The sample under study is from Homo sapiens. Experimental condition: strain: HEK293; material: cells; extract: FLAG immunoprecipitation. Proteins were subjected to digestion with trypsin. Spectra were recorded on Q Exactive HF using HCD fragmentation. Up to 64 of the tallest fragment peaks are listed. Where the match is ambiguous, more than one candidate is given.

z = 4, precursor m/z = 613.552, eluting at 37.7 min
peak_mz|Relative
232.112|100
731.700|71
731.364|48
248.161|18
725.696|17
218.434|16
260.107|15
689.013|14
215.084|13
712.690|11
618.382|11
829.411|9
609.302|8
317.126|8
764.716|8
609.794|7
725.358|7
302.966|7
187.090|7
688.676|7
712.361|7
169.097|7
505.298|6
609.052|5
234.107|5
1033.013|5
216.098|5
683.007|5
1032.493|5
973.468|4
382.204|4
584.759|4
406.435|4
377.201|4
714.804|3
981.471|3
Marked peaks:
- 248.161: y2 +TK
- 377.201: y3 +E
- 505.298: y4 +K
- 618.382: y5 +I
- 688.676: y17^3
- 712.361: y18^3 +A
- 731.364: y19^3 +G
- 260.107: b2 +C[Carbamidomethyl]V
- 317.126: b3 +G
- 232.112: a2
- 609.052: parent-H2O^4
- 609.302: parent-NH3^4
- 216.098: internal-SQ
- 689.013: y17^3 13C
- 712.690: y18^3 13C
- 731.700: y19^3 13C
Best candidate: C[Carbamidomethyl]VGASQEC[Carbamidomethyl]KKEADEQLIKETK [0.90]
Monoisotopic mass: 2450.1781 Da; Share of listed intensity explained: 71%; Bond coverage: 7 of 20; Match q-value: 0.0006; Organism: Homo sapiens; Measured neutral mass: 2450.179 Da; Residues the ladder does not order: C1-V2, S5-L16, T20-K21